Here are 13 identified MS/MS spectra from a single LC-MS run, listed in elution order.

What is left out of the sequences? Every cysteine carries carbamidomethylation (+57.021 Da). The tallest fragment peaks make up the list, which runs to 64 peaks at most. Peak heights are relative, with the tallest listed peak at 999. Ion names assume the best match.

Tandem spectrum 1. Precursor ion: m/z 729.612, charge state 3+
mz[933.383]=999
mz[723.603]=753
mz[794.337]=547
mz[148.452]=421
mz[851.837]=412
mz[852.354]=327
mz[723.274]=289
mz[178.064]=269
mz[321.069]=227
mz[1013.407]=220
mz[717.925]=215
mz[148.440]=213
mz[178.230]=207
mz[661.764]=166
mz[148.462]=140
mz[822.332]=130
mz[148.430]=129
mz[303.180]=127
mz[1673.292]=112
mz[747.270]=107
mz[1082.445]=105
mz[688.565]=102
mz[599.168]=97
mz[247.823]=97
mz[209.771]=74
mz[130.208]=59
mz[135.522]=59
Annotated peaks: 933.383 -> y15++, 723.603 -> precursor-NH3+++, 794.337 -> y13++, 851.837 -> y14++, 723.274 -> precursor-H2O+++, 321.069 -> b2, 1013.407 -> y16++, 661.764 -> y10++, 822.332 -> y6, 303.180 -> y2, 747.270 -> b12++, 599.168 -> b4
Putative peptide: CCYDGAHRNDDETCEQR picked at isotope +1
Probability correct: 99%

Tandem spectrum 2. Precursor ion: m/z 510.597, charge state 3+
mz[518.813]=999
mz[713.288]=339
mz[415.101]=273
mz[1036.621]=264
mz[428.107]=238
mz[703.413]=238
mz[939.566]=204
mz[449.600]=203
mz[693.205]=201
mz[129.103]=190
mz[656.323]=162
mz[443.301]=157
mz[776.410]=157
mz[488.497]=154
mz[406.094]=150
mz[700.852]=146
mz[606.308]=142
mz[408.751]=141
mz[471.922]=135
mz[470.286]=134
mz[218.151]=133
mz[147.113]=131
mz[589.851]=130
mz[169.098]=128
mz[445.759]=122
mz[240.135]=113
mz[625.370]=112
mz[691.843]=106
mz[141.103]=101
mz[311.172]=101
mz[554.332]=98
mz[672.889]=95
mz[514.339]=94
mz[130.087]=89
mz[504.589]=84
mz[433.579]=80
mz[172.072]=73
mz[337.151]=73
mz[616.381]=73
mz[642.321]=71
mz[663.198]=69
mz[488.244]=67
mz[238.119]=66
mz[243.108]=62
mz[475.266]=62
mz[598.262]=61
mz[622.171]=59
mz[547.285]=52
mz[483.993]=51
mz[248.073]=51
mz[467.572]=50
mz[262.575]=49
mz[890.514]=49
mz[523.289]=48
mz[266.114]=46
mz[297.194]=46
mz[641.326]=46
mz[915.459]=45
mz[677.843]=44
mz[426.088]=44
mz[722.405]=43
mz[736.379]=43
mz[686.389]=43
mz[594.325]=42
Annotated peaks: 713.288 -> b6, 703.413 -> y6, 129.103 -> y1-H2O, 656.323 -> b11++, 408.751 -> y7++, 471.922 -> y12+++, 218.151 -> y2, 147.113 -> y1, 691.843 -> b12++, 130.087 -> y1-NH3, 504.589 -> precursor-NH3+++, 433.579 -> y11+++, 616.381 -> y5, 598.262 -> b5, 523.289 -> y9++, 686.389 -> y6-NH3
Putative peptide: DDRPNDLSLREAK picked at isotope +1
Probability correct: 99%

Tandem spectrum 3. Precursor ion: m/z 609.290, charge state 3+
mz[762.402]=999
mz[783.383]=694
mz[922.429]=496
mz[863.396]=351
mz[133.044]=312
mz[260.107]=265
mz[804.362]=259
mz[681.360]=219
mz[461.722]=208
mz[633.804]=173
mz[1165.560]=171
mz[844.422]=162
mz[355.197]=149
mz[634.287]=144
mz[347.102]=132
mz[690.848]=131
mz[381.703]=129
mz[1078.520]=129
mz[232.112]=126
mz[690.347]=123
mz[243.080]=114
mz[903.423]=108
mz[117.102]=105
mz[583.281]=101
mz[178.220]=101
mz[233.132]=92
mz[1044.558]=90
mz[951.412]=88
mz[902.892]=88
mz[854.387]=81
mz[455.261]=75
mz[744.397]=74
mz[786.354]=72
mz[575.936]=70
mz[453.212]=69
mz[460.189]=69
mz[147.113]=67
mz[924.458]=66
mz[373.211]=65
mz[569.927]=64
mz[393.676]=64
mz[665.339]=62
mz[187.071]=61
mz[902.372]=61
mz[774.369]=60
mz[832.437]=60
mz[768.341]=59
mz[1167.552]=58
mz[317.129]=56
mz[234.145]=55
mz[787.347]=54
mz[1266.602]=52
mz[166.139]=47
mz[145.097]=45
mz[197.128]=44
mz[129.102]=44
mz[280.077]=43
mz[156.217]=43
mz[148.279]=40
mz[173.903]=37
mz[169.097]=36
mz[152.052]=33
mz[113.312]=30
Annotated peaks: 762.402 -> y7, 783.383 -> y15++, 922.429 -> y8, 863.396 -> y16++, 133.044 -> imm. C(cam), 260.107 -> b2, 804.362 -> b8, 461.722 -> y8++, 633.804 -> y12++, 1165.560 -> y11, 347.102 -> CGE internal, 690.848 -> y13++ isotope, 381.703 -> y7++, 1078.520 -> y10, 232.112 -> a2, 690.347 -> y13++, 903.423 -> b9, 583.281 -> y11++, 854.387 -> y16-H2O++, 744.397 -> y7-H2O, 786.354 -> b8-H2O, 575.936 -> y16+++, 453.212 -> y8-NH3++, 460.189 -> CGEL internal, 147.113 -> y1, 665.339 -> y6, 187.071 -> GE internal, 774.369 -> y15-H2O++, 317.129 -> b3, 234.145 -> y2, 787.347 -> b15-H2O++, 1266.602 -> y12, 129.102 -> y1-H2O
Putative peptide: VCGELTSGVCPTSDKSK picked at isotope +1
Probability correct: 99%

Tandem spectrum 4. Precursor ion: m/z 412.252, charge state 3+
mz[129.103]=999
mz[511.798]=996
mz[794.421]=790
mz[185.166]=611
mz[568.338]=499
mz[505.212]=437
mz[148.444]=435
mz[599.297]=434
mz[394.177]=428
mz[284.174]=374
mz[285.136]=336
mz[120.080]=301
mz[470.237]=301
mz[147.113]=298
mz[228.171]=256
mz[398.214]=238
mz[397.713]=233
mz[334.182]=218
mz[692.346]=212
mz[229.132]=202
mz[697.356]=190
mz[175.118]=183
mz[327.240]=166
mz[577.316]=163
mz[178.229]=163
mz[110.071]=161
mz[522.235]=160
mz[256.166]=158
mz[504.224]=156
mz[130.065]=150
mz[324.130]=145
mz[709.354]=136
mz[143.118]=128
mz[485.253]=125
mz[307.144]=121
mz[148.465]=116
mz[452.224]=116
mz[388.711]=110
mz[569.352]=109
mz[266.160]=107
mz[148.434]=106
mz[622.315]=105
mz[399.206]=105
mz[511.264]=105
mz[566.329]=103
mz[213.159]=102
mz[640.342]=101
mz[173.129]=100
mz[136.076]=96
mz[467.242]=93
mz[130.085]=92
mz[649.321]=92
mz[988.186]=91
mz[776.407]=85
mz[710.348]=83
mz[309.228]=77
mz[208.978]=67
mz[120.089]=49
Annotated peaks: 129.103 -> y1-H2O, 794.421 -> y8, 185.166 -> a2, 284.174 -> y2, 470.237 -> y4, 147.113 -> y1, 398.214 -> y8++ isotope, 397.713 -> y8++, 697.356 -> y7, 327.240 -> VKV internal, 110.071 -> imm. H, 324.130 -> ADH internal, 452.224 -> y4-H2O, 388.711 -> y8-H2O++, 266.160 -> y2-H2O, 399.206 -> y3, 213.159 -> b2, 640.342 -> y6, 130.085 -> y1-NH3, 776.407 -> y8-H2O
Putative peptide: LVKVPGGLADHK picked at isotope +1
Probability correct: 99%

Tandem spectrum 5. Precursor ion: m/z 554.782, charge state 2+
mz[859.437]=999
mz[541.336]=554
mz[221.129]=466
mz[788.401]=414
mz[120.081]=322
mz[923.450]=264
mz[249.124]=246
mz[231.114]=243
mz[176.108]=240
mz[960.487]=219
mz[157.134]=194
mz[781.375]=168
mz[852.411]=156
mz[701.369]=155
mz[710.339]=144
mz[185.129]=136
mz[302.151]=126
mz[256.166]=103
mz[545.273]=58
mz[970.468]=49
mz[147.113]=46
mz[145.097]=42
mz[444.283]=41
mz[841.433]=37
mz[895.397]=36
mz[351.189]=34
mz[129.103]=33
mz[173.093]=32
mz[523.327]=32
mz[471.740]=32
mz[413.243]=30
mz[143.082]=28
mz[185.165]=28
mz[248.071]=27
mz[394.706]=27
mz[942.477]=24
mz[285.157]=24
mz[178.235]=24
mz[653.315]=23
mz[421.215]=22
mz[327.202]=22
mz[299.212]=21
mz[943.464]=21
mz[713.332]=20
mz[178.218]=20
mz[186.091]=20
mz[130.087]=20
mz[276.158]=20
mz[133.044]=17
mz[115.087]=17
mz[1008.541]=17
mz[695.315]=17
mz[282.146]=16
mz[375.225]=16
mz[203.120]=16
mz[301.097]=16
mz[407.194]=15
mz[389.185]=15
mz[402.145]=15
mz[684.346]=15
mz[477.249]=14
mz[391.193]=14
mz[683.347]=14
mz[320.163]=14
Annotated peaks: 859.437 -> y8, 541.336 -> y5, 221.129 -> a2, 788.401 -> y7, 120.081 -> imm. F, 249.124 -> b2, 231.114 -> b2-H2O, 960.487 -> y9, 701.369 -> y6, 302.151 -> b3-H2O, 545.273 -> precursor-H2O++, 147.113 -> y1, 145.097 -> TA-CO internal, 444.283 -> y4, 841.433 -> y8-H2O, 351.189 -> y6++, 129.103 -> y1-H2O, 173.093 -> TA internal, 523.327 -> y5-H2O, 471.740 -> y9-H2O++, 248.071 -> SC internal, 394.706 -> y7++, 942.477 -> y9-H2O, 421.215 -> y8-H2O++, 943.464 -> y9-NH3, 130.087 -> y1-NH3, 133.044 -> imm. C(cam), 282.146 -> PPS internal, 407.194 -> b4, 389.185 -> b4-H2O, 684.346 -> y6-NH3, 320.163 -> b3
Putative peptide: FTASCPPSIK picked at isotope +1
Probability correct: 99%

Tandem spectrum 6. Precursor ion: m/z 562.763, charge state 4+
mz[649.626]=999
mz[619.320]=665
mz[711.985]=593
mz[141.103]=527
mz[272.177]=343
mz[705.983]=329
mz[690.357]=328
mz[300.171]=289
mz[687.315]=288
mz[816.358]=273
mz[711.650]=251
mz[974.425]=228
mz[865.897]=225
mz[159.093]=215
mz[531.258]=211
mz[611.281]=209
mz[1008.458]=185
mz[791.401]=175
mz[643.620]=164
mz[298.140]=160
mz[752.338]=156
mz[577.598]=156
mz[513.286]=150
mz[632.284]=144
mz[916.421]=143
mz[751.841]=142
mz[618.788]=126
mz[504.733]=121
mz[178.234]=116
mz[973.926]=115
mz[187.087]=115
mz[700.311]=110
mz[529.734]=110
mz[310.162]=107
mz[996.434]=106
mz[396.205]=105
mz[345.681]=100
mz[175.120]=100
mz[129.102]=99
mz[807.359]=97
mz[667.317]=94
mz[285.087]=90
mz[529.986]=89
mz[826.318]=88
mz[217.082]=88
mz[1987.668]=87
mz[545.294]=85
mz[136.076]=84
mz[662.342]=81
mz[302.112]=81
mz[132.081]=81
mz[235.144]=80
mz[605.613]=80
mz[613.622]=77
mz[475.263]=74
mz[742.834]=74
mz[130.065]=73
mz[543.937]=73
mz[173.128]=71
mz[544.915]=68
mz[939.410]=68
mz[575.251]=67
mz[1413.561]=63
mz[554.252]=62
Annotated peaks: 649.626 -> y18+++, 619.320 -> y6, 711.985 -> y19+++ isotope, 272.177 -> a2, 690.357 -> y7, 300.171 -> b2, 687.315 -> y13++, 816.358 -> y15++, 711.650 -> y19+++, 974.425 -> y18++ isotope, 865.897 -> y16++, 159.093 -> y4+++, 611.281 -> y17+++, 1008.458 -> y10, 791.401 -> y8, 752.338 -> y14++ isotope, 577.598 -> y16+++, 916.421 -> y17++, 751.841 -> y14++, 618.788 -> y12++, 504.733 -> y10++, 973.926 -> y18++, 310.162 -> y6++, 396.205 -> y8++, 345.681 -> y7++, 175.120 -> y1, 807.359 -> y15-H2O++, 217.082 -> DT internal, 302.112 -> WD internal, 475.263 -> y4, 742.834 -> y14-H2O++
Putative peptide: IWDTVEEHDIGCTAGSGKDR picked at isotope +2
Probability correct: 99%

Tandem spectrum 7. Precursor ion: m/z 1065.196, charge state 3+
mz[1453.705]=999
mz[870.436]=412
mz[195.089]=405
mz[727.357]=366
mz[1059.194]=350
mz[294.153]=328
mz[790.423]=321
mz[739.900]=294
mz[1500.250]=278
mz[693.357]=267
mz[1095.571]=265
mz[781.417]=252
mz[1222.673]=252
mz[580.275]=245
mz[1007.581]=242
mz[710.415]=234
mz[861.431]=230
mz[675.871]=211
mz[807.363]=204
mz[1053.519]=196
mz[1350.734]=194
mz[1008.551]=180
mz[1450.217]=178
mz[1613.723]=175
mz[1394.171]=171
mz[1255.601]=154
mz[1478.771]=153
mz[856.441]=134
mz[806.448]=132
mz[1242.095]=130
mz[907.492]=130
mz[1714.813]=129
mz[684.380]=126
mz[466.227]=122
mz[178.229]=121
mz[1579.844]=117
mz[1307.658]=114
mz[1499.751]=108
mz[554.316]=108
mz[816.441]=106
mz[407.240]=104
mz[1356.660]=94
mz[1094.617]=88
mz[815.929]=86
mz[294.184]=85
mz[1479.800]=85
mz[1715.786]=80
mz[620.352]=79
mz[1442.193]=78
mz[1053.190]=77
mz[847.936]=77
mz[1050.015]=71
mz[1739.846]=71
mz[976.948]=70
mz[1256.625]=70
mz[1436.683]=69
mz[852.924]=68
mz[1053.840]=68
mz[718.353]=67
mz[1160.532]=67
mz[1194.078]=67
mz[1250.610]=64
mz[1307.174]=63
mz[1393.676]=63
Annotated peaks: 1453.705 -> y13, 870.436 -> b15++, 195.089 -> b2, 727.357 -> y13++, 1059.194 -> precursor-NH3+++, 294.153 -> b3, 790.423 -> b14++, 739.900 -> b13++, 1500.250 -> y26++ isotope, 693.357 -> y6, 1095.571 -> y10, 781.417 -> b14-H2O++, 1222.673 -> b11, 580.275 -> y5, 1007.581 -> b9, 710.415 -> b6, 861.431 -> b15-H2O++, 675.871 -> b12++, 807.363 -> y14++, 1350.734 -> b12, 1008.551 -> y9, 1450.217 -> b26++, 1613.723 -> y14, 1394.171 -> y24++ isotope, 1255.601 -> y11, 1478.771 -> b13, 806.448 -> y7, 1242.095 -> y22++, 907.492 -> y8, 466.227 -> y4, 1579.844 -> b14, 1499.751 -> y26++, 554.316 -> b5, 407.240 -> b4, 1356.660 -> y12, 1094.617 -> b10, 294.184 -> y2, 1739.846 -> b15, 976.948 -> y17-H2O++, 1436.683 -> y13-NH3, 718.353 -> y13-H2O++, 1194.078 -> b21++, 1250.610 -> b22++, 1307.174 -> b23++, 1393.676 -> y24++
Putative peptide: GHVLFRPTVSQQQTCPTCSTTLLNGDFK picked at isotope +1
Probability correct: 99%

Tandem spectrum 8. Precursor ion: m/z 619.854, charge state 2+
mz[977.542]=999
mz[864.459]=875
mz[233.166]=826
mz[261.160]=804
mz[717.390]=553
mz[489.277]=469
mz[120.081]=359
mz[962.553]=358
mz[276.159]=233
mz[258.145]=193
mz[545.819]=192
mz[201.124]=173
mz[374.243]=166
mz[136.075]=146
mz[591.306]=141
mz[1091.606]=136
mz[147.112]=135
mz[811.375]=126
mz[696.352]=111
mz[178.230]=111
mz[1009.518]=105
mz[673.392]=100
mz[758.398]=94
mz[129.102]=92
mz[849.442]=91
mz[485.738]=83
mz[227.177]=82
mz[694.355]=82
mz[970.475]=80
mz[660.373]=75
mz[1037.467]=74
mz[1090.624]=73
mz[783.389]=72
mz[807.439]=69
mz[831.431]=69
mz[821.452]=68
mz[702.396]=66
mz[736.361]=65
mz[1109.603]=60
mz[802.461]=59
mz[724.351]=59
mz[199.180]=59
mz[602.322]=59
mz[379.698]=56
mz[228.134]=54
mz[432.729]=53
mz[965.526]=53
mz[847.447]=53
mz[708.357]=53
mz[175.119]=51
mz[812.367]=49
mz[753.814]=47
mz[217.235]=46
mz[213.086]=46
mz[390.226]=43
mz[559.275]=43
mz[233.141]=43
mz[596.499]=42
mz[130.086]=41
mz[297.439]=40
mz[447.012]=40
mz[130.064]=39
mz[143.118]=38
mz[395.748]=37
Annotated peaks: 977.542 -> y8, 864.459 -> y7, 233.166 -> a2, 261.160 -> b2, 717.390 -> y6, 489.277 -> y8++, 120.081 -> imm. F, 962.553 -> b8, 276.159 -> y2, 258.145 -> y2-H2O, 545.819 -> y9++, 374.243 -> b3, 1091.606 -> b9, 147.112 -> y1, 129.102 -> y1-H2O, 227.177 -> LL internal, 660.373 -> y5, 1090.624 -> y9, 199.180 -> LL-CO internal, 432.729 -> y7++, 847.447 -> y7-NH3, 130.086 -> y1-NH3
Putative peptide: FLLFGLRDEK picked at isotope +1
Probability correct: 99%

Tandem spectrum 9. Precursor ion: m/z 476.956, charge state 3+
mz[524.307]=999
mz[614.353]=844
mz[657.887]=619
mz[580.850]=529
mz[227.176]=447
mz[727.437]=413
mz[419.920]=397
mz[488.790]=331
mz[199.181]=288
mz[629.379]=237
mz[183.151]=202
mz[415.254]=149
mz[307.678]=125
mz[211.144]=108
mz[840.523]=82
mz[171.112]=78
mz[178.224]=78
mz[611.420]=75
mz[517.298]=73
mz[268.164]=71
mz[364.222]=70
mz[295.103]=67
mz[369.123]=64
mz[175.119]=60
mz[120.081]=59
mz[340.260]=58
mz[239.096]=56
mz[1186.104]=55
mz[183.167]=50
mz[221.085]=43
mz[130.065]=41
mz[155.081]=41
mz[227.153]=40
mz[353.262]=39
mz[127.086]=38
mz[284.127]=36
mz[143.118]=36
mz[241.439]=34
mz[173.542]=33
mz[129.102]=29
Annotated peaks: 524.307 -> y10++, 657.887 -> y13++, 580.850 -> y11++, 419.920 -> y12+++, 488.790 -> y9++, 629.379 -> y12++, 183.151 -> PL-CO internal, 415.254 -> y8++, 211.144 -> PL internal, 171.112 -> b2, 268.164 -> b3, 175.119 -> y1, 120.081 -> imm. F, 155.081 -> GP internal, 127.086 -> GP-CO internal, 143.118 -> a2
Putative peptide: LGPLAFAGLSGLRR picked at isotope +1
Probability correct: 99%

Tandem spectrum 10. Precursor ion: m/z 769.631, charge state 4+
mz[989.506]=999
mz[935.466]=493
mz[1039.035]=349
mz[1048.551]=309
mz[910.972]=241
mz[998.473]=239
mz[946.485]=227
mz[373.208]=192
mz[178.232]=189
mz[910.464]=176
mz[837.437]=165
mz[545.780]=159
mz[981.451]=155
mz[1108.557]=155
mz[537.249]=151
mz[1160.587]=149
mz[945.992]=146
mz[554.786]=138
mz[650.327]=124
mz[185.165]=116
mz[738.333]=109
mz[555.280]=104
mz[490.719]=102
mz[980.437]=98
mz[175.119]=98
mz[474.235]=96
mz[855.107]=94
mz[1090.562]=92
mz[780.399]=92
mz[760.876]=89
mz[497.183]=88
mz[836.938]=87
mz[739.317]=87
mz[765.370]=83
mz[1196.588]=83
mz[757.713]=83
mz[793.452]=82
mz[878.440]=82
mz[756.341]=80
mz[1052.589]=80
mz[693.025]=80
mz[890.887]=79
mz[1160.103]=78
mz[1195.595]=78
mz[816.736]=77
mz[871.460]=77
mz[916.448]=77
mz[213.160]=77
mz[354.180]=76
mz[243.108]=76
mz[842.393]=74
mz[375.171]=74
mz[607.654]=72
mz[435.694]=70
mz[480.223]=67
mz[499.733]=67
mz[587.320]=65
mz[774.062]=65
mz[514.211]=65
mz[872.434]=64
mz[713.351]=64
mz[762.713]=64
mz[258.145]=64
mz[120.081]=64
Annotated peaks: 989.506 -> y16++, 1039.035 -> y17++, 910.972 -> y14++ isotope, 373.208 -> y3, 910.464 -> y14++, 837.437 -> y13++ isotope, 945.992 -> y15++, 738.333 -> b7-H2O, 980.437 -> b9-H2O, 780.399 -> y12++, 497.183 -> b5-NH3, 836.938 -> y13++, 739.317 -> b7-NH3, 756.341 -> b7, 693.025 -> y17+++, 1160.103 -> y19++, 816.736 -> y20+++, 354.180 -> b4, 514.211 -> b5, 258.145 -> y2-H2O, 120.081 -> imm. F
Putative peptide: QPAGCLENQVSAFLEEICREKEIPEK picked at isotope +1
Probability correct: 90%

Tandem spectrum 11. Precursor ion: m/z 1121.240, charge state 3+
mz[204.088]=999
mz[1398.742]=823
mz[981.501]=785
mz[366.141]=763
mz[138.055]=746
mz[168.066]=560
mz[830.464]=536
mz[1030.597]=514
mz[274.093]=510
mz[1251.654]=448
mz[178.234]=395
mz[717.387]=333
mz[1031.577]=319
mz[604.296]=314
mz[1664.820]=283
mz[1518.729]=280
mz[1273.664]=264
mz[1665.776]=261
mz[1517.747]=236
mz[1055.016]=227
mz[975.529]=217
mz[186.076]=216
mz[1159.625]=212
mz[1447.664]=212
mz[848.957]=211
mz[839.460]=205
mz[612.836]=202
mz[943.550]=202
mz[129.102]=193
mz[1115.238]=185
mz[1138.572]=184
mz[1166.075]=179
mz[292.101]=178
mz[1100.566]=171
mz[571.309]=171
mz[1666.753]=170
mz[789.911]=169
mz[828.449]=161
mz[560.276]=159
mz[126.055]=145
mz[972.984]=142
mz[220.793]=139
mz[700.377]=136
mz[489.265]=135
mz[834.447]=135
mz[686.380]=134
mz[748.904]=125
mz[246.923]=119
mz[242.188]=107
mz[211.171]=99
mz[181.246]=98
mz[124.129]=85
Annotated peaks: 1398.742 -> b11, 981.501 -> y17++, 830.464 -> y7, 1030.597 -> y9, 1251.654 -> b10, 717.387 -> y6, 604.296 -> y5, 1664.820 -> y14, 1273.664 -> y11, 1517.747 -> y13, 1055.016 -> y18++, 975.529 -> b8, 1159.625 -> y10, 839.460 -> b14-H2O++, 943.550 -> y8, 129.102 -> y1-H2O, 1138.572 -> b9, 571.309 -> b5, 789.911 -> b13-H2O++, 828.449 -> b7, 560.276 -> PTVFD internal, 972.984 -> y17-NH3++, 489.265 -> y4, 242.188 -> b2
Putative peptide: LKDVDKEFYLFPTVFDENESLLLDDNIK picked at isotope +2
Probability correct: 99%

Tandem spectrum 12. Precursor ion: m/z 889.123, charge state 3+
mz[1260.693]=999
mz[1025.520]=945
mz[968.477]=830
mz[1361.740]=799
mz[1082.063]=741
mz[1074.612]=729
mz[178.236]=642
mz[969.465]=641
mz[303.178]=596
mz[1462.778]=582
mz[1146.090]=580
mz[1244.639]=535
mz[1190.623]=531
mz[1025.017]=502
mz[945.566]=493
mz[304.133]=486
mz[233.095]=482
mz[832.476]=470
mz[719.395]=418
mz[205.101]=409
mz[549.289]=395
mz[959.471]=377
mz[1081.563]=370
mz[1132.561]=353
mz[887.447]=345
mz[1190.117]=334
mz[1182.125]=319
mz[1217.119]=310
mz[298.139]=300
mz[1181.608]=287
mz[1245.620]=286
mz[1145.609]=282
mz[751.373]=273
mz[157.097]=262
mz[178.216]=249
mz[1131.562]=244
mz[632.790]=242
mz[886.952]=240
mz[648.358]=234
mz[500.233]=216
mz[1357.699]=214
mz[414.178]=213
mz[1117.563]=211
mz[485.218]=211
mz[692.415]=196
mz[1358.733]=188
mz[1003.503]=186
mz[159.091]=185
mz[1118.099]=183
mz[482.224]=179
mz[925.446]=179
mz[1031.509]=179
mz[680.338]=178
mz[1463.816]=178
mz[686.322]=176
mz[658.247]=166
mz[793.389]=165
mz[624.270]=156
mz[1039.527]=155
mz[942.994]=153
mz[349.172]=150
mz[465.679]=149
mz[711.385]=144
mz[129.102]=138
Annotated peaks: 1025.520 -> y17++ isotope, 968.477 -> y16++, 1082.063 -> y18++ isotope, 303.178 -> y2, 1244.639 -> y11, 1025.017 -> y17++, 304.133 -> b3, 233.095 -> b2, 205.101 -> a2, 959.471 -> y8, 1081.563 -> y18++, 1132.561 -> y10 isotope, 887.447 -> y15++ isotope, 1245.620 -> b23++, 751.373 -> y6, 1131.562 -> y10, 886.952 -> y15++, 1357.699 -> y12, 414.178 -> b5-H2O, 485.218 -> b6-H2O, 159.091 -> imm. W, 680.338 -> y5, 711.385 -> b8-H2O
Putative peptide: TMAAGALLYDNWILTAAHAVYDQR picked at isotope +1
Probability correct: 85%
Competing matches: other [15%]

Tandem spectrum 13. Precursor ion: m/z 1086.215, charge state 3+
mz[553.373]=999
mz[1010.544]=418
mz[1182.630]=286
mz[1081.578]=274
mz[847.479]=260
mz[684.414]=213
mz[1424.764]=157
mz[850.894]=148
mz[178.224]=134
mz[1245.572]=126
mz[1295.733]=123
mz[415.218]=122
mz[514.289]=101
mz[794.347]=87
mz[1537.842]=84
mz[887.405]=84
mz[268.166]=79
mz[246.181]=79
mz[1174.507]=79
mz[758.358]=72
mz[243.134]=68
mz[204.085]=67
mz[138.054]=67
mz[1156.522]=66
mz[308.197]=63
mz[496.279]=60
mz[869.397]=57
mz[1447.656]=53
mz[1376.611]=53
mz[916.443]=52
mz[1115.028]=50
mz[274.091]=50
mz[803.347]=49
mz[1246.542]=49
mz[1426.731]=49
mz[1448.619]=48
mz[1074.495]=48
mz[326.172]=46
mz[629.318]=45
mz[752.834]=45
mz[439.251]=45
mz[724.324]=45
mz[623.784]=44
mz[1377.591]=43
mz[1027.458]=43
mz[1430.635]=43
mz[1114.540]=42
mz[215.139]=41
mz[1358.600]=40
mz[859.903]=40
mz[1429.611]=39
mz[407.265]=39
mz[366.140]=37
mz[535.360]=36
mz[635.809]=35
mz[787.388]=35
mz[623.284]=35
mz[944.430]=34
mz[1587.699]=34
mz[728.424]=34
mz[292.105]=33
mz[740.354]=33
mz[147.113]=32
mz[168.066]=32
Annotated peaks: 553.373 -> y5, 1010.544 -> y8, 1182.630 -> y10, 1081.578 -> y9, 847.479 -> y7, 684.414 -> y6, 1424.764 -> y12, 415.218 -> b4, 514.289 -> b5, 1537.842 -> y13, 887.405 -> b8, 268.166 -> b3-H2O, 246.181 -> y2, 1174.507 -> b11, 758.358 -> b7, 243.134 -> IE internal, 308.197 -> PPI internal, 496.279 -> b5-H2O, 869.397 -> b8-H2O, 1376.611 -> b13, 629.318 -> b6, 1027.458 -> b10-H2O, 215.139 -> TI internal, 1358.600 -> b13-H2O, 1429.611 -> b14-H2O, 407.265 -> PPIV internal, 944.430 -> b9, 1587.699 -> b16-H2O, 740.354 -> b7-H2O, 147.113 -> y1
Putative peptide: ATIEVDEEGTEAMAGTLLEITAYYMPPIVK picked at isotope +1
Probability correct: 99%

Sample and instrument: The protease here was trypsin. Run on Orbitrap Fusion Lumos, fragmented with HCD.